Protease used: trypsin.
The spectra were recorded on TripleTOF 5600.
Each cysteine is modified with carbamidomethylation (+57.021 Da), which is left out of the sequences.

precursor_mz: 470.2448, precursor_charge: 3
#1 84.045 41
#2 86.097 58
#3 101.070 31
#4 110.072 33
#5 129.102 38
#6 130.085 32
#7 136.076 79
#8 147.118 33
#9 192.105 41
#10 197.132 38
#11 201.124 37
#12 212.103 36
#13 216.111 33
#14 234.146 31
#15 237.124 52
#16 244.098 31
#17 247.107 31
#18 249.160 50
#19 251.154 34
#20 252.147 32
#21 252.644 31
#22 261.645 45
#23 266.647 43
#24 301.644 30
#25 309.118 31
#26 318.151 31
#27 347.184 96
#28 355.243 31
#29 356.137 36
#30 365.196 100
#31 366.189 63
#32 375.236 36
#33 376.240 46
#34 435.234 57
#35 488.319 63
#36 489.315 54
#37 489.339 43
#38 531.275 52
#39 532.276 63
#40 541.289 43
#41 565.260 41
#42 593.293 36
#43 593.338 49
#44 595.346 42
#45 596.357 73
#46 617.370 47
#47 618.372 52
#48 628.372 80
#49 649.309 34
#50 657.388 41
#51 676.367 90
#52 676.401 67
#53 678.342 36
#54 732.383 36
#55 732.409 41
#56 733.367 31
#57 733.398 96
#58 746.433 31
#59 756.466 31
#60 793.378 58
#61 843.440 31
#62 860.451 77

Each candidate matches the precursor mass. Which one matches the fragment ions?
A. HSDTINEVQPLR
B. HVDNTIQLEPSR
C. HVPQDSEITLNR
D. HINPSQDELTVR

Chosen: D (HINPSQDELTVR). A count of matched b and y ions gives 0 for A, 1 for B, 1 for C and 7 for D.

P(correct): 99%
Interpreted peaks:
mz,ion
365.196,b3
347.184,b3-H2O
860.451,y7
488.319,y4
86.097,L/I immonium
531.275,b5-H2O
617.370,y5
84.045,E-H2O immonium
375.236,y3
732.383,y6
251.154,b2
110.072,H immonium
101.070,Q immonium